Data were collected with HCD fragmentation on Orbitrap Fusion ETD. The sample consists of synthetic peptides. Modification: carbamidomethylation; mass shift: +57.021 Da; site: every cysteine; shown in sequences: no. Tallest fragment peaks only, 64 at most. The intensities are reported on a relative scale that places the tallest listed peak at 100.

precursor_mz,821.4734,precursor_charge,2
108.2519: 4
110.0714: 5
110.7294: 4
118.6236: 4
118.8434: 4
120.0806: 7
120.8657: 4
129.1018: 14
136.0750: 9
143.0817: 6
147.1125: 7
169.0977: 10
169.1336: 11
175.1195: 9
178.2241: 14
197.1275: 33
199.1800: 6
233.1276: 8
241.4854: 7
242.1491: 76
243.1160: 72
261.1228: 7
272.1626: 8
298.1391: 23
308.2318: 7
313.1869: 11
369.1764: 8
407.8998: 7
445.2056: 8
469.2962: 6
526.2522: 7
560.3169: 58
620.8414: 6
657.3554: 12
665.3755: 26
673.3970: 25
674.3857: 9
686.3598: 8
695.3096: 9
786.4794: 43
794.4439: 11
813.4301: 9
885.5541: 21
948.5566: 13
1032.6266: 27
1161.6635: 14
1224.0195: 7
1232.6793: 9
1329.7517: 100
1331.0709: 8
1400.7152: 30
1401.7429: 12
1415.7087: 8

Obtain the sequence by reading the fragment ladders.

The precursor at m/z 821.4734 with charge 2+ has a neutral mass of 1640.932 Da.

y ladder (C-terminus first), start = water + proton (19.018):
y1 175.1195: +156.1017 = R
y? 560.3169: +385.1974 = an unread stretch
y? 673.3970: +113.0801 = L/I
y? 786.4794: +113.0824 = L/I
y? 885.5541: +99.0747 = V
y? 1032.6266: +147.0725 = F
y? 1161.6635: +129.0369 = E
y? 1329.7517: +168.0882 = a gap that fits A + P (order open)
From the final y ion to the whole peptide (MH+): 312.19 = maybe R + R

b series read N-terminus first; origin at a proton (1.007):
b2 143.0817: +142.0744 = maybe A + A
b3 242.1491: +99.0674 = V
b4 313.1869: +71.0378 = A

The steps fix <gap 142.0744>VA<gap 168.0882>EFVLL<gap 385.1974>R, where a mass stands for residues that they leave open. Any L could be I.

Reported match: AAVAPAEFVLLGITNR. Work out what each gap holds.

142.0744: AA, 142.074 by calculation
168.0882: PA, 168.090 by calculation
385.1974: GITN, 385.196 by calculation
The peptide's calculated mass is 1640.925 Da.

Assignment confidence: 99%
Ion assignments: {"y1": 175.1195, "y5": 560.3169, "y6": 673.3970, "y7": 786.4794, "y8": 885.5541, "y9": 1032.6266, "y10": 1161.6635, "y11": 1232.6793, "y12": 1329.7517, "y12 2+": 665.3755, "b2": 143.0817, "b3": 242.1491, "b4": 313.1869, "internal AP": 169.0977, "internal GIT": 272.1626, "internal PAE": 298.1391, "internal APAE": 369.1764, "internal PAEF": 445.2056, "internal PAEFVL": 657.3554, "imm(F)": 120.0806}